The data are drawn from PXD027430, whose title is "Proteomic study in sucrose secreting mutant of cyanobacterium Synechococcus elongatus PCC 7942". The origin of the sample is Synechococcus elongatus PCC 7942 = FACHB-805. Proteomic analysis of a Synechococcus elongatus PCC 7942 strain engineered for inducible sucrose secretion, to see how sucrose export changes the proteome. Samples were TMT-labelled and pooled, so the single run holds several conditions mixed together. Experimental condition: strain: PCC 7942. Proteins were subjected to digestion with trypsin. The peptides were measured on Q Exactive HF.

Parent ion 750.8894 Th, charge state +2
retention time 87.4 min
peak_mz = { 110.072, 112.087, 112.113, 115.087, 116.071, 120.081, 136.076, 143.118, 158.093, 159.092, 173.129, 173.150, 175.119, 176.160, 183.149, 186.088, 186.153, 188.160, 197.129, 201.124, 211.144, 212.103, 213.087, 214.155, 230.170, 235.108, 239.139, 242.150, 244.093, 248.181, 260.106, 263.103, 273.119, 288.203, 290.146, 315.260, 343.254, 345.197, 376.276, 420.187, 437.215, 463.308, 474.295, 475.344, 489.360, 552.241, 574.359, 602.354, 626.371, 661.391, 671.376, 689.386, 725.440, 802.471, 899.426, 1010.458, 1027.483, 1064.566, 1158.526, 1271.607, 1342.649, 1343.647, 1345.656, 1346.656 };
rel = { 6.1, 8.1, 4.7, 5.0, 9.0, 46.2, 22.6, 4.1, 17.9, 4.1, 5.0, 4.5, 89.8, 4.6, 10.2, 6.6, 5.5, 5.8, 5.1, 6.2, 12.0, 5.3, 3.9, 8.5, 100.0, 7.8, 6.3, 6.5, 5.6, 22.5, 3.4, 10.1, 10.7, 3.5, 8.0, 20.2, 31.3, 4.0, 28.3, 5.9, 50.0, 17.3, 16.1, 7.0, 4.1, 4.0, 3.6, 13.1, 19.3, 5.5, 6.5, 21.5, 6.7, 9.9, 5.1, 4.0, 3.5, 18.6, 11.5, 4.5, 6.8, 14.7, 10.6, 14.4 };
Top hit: [+229.1629]-LMQSLFDFDR (near certain, 99%)
Modified residues: a TMT 6/10/11-plex tag on the N-terminus; Chemical formula: C65[13C]4H106N15[15N]O19S; Theoretical neutral mass: 1499.7645 Da; Precursor error: -0.2 ppm; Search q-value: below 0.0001; From protein: phosphoglucomutase (alpha-D-glucose-1,6-bisphosphate-dependent) (Synpcc7942_0156, Q31RY1); Organism: Synechococcus elongatus; Order taken from the database: none
Explained peaks: [(112.087, "immonium R-NH3"), (120.081, "immonium F"), (158.093, "y1-NH3"), (173.129, "int. SL-CO"), (175.119, "y1"), (201.124, "int. SL"), (230.170, "whole tag"), (235.108, "int. FD-CO"), (260.106, "int. MQ"), (263.103, "int. FD"), (273.119, "y2-NH3"), (290.146, "y2"), (315.260, "a1"), (343.254, "b1"), (420.187, "y3-NH3"), (437.215, "y3"), (474.295, "b2"), (552.241, "y4"), (574.359, "a3"), (602.354, "b3"), (661.391, "a4"), (671.376, "b4-H2O"), (689.386, "b4"), (802.471, "b5"), (899.426, "y7"), (1010.458, "y8-NH3"), (1027.483, "y8"), (1064.566, "b7"), (1158.526, "y9")]